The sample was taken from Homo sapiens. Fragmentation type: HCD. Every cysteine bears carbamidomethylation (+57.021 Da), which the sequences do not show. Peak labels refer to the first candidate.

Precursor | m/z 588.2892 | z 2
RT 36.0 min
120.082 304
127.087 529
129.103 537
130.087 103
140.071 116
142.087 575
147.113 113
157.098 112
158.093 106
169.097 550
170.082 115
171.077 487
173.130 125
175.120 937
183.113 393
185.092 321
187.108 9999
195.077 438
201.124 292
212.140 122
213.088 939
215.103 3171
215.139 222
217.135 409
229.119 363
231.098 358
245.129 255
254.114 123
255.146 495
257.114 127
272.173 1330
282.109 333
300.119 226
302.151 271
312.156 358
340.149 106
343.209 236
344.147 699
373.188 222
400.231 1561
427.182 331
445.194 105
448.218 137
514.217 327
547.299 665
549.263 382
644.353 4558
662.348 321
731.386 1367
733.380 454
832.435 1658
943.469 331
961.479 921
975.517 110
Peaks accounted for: 120.08 immonium F, 157.10 internal SP-CO, 158.09 y1-NH3, 169.10 internal AP, 175.12 y1, 185.09 internal SP, 187.11 a2, 201.12 internal VE-CO, 213.09 internal ET-H2O, 215.10 b2, 217.14 internal PF-CO, 229.12 internal VE, 231.10 internal ET, 245.13 internal PF, 255.15 y2-NH3, 272.17 y2, 302.15 internal PFG, 343.21 y3, 344.15 b3, 373.19 internal PFGA, 400.23 y4, 427.18 b4-H2O, 445.19 b4, 514.22 b5-H2O, 547.30 y5, 644.35 y6, 731.39 y7, 832.44 y8, 943.47 y9-H2O, 961.48 y9
Possible sequences:
1) DVETSPFGAPR, probability 99%
PTMs: none
Calculated mass: 1174.5619 Da
Error: +1.7 ppm
Bond coverage: 9 of 10
From protein: NBPF family member NBPF3 (NBPF3, Q9H094)
Protein's organism: Homo sapiens
Observed mass: 1174.564 Da
Residues whose order the peaks leave open: D1-V2